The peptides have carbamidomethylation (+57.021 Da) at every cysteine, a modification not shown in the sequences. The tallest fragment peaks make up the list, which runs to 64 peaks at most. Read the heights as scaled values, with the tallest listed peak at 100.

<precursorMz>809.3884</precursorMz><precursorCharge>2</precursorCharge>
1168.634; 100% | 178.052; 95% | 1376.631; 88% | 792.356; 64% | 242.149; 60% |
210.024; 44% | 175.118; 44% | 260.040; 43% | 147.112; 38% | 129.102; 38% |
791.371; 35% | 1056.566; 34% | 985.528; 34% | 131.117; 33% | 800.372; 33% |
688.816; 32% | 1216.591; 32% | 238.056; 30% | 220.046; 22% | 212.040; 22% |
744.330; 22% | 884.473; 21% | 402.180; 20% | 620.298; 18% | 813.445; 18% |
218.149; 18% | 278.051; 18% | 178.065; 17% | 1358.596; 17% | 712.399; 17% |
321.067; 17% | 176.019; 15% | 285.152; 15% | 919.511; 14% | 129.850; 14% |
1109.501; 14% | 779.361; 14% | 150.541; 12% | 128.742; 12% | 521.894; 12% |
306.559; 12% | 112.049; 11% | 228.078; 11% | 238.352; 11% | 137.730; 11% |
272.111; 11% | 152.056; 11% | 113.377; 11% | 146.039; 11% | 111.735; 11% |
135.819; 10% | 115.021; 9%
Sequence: LQCCATATHTDVLK - high
Formula: C66H112N20O23S2
Monoisotopic mass: 1616.7651 Da
Precursor error: -1.7 ppm
Bonds covered: 9 of 13
Protein's organism: Mus musculus
Peak annotations: y1+ +K 147.112, y6+ 712.399, y7+ +T 813.445, y8+ +A 884.473, y9+ +T 985.528, y10+ +A 1056.566, y11+ +C 1216.591, y12+ +C 1376.631, y12++ 688.816, b2+ +LQ 242.149, b3+ +C 402.180, b12+ 1358.596, y1-H2O+ 129.102, y13-NH3++ 744.330, parent-H2O++ 800.372

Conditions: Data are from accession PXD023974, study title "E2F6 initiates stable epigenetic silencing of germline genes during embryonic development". The sample material stems from Mus musculus. Sample conditions: strain: E14TG2a embryonic stem cells; material: nuclear extract; genotype: control (no tagged E2F6); treatment: anti-HA immunoprecipitation. Instrument of acquisition: Q Exactive Plus.